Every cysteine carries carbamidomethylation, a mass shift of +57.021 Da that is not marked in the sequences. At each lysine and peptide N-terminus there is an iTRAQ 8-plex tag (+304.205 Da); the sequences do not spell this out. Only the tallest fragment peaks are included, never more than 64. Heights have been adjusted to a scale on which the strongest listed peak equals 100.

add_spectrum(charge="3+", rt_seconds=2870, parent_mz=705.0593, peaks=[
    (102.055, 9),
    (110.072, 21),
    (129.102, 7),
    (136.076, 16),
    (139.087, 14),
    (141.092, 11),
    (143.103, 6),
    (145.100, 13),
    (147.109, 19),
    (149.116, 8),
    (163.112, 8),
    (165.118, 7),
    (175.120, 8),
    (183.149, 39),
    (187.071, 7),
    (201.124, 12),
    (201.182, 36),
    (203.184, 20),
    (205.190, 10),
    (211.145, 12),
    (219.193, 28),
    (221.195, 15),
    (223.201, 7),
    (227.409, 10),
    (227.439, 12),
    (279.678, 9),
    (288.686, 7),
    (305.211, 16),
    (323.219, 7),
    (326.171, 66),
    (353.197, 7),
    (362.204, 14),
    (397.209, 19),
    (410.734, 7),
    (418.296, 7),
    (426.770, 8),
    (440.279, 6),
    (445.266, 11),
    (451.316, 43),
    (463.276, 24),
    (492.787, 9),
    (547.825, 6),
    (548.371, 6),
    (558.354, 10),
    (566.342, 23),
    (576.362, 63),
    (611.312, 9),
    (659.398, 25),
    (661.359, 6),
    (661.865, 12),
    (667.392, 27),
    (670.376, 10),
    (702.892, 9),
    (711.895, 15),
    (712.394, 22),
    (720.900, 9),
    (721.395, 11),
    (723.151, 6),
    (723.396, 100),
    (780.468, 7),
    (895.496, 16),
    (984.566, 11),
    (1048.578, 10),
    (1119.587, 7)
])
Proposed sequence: GTLM[+15.9949]PLDAVDLTDK
Estimated probability: 99%
Also possible: none
PTMs: oxidation on M4
Chemical formula: C78[13C]14H157N21[15N]2O30S
Theoretical neutral mass: 2112.1598 Da
Share of listed intensity explained: 44%
Order not fixed by the main ion series: G1-T2, P5-A8
Marked peaks: 305.211 (intact tag) | 326.171 (int(PLD)) | 445.266 (b2-H2O) | 451.316 (y1) | 463.276 (b2) | 548.371 (a3) | 558.354 (b3-H2O) | 566.342 (y2) | 576.362 (b3) | 659.398 (b4-CH4SO) | 667.392 (y3) | 723.396 (b4) | 780.468 (y4) | 895.496 (y5) | 984.566 (b7-CH4SO) | 1119.587 (b8)

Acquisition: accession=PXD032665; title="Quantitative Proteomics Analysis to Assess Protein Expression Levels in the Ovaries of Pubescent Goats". Taxon: Capra hircus. Experimental condition: strain: Anhui white goat; material: ovary; itraq mix: prepubertal and pubertal ovaries. The protease here was trypsin. Measured on Q Exactive HF.